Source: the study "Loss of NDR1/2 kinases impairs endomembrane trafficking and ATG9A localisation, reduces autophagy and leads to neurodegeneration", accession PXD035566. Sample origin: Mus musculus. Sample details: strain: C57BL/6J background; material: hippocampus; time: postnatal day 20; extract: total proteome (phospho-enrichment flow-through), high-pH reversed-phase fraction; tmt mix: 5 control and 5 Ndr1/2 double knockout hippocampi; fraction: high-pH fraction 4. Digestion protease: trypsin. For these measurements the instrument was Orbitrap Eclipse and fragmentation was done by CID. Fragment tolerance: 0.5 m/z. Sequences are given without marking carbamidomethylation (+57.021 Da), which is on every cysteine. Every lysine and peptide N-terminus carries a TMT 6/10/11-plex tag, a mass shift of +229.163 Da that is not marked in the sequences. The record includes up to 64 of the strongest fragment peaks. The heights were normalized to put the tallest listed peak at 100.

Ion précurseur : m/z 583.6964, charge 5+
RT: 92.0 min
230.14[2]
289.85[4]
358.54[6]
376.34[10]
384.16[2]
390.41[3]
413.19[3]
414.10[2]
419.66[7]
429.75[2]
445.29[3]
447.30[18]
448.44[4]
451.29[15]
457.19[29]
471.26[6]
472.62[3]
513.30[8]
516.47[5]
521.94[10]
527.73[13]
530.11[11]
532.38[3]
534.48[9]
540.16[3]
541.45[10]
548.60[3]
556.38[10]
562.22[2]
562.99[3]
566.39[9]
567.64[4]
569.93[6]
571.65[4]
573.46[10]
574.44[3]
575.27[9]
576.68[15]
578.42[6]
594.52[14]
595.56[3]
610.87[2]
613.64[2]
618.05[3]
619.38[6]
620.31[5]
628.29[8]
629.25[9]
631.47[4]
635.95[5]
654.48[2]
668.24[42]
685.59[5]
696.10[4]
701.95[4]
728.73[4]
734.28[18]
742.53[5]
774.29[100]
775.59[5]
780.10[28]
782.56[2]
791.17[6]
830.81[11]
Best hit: LRFPAEDEFPDLSSHN[Deamidated]NHMAK
Confidence: 0.50
Runners-up: LRFPAEDEFPDLSSHNN[Deamidated]HMAK (prob. 0.40)
These differ only in where the modification sits.
Protein match: Creatine kinase B-type (Ckb, Q04447)
Location: 12-32
Species: Mus musculus
Fragment ions for the first candidate:
y1: 376.34
y2: 447.30
y2 M+1: 448.44
y10^3: 457.19
y12^3: 527.73
b7^2: 530.11
y7^2: 541.45
y13^3: 576.68
y3: 578.42
b8^2: 594.52
y9^2 or b3-H2O: 628.29
b9^2: 668.24
y11^2: 742.53
b11^2: 774.29
b18^3: 780.10
b12^2: 830.81